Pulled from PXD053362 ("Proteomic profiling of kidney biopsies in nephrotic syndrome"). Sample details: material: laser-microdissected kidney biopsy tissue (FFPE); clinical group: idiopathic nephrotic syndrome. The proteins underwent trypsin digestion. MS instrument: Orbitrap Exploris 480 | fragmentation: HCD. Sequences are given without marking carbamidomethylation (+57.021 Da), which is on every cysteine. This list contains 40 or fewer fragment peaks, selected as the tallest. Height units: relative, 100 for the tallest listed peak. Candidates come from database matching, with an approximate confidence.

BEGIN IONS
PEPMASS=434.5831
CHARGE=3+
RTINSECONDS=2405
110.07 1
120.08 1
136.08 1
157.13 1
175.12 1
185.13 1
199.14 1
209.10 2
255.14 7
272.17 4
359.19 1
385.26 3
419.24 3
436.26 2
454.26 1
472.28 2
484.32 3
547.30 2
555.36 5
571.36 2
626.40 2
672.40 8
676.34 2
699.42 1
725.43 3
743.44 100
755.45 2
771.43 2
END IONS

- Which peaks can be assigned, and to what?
  175.12,y1 +R
272.17,y2 +P
385.26,y3 +I
484.32,y4 +V
555.36,y5 +A
626.40,y6 +A
755.45,y7 +E
209.10,b2 +HA
419.24,b4 +PL
547.30,b5 +Q
676.34,b6 +E
255.14,y2-NH3
110.07,H immonium

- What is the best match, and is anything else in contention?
  HAPLQEAAVIPR (prob. 99%)

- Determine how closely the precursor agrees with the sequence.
  The m/z should be 434.5823 in theory, so the error is +1.8 ppm.

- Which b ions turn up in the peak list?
  b2, b4, b5 and b6.

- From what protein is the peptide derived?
  Junction plakoglobin (JUP, P14923), residues 515 to 526.

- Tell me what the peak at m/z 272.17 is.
  The peak at m/z 272.17 comes from y2, that is, the last 2 residues (PR), charge 1+.